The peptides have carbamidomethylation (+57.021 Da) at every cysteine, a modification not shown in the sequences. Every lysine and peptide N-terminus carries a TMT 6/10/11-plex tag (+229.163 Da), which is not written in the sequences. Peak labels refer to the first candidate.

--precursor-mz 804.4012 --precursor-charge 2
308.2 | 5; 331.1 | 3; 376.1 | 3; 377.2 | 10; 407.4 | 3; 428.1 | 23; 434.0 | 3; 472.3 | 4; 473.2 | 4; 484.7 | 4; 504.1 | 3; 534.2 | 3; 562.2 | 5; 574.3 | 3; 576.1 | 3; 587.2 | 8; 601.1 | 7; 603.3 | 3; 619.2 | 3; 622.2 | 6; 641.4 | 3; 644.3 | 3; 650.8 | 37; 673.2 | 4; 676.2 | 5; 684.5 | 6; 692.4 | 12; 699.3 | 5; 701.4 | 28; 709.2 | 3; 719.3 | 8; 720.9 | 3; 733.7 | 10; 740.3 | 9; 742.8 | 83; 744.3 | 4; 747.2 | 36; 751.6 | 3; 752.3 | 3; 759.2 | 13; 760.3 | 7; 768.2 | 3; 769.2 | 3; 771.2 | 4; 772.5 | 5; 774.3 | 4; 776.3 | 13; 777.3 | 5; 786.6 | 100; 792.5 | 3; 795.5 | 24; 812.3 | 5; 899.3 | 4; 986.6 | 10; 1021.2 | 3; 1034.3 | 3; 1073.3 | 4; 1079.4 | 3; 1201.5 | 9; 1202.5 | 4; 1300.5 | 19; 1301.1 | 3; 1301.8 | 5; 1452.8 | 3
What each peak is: 308.2 (y3 +TTS), 622.2 (y6 +SQV), 709.2 (y7 +S), 1021.2 (y10 +PQS), 472.3 (b2 +LE), 587.2 (b3 +D), 812.3 (b5 +PQ), 899.3 (b6 +S), 986.6 (b7 +S), 1073.3 (b8 +S), 1201.5 (b9 +Q), 1300.5 (b10 +V), 795.5 (precursor-H2O++), 1202.5 (b9 13C)
Proposed peptide: LEDPQSSSQVTTS, strong
PTMs: only the fixed ones | Monoisotopic mass: 1606.7889 Da | Precursor error: -0.7 ppm | Share of listed intensity explained: 17% | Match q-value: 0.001 | Protein: Thiamine transporter 1 (SLC19A2, O60779) | Residues whose order the peaks leave open: L1-E2, P4-Q5, T11-S13

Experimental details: Taxon: Homo sapiens. The study maps proteins near the angiotensin II type 1 receptor (AT1R) after stimulation with six ligands of different bias (full agonist, partial agonist, G protein-biased and beta-arrestin-biased agonists) at 90 s, 10 min and 60 min, using APEX peroxidase proximity labeling in receptor-overexpressing cells. Biotinylated proteins were enriched and quantified by multiplexed TMT proteomics, with four independent experiments per time point. Digested with trypsin. Dissociation method: CID. Fragments were measured at unit resolution, so match them within 0.5 m/z.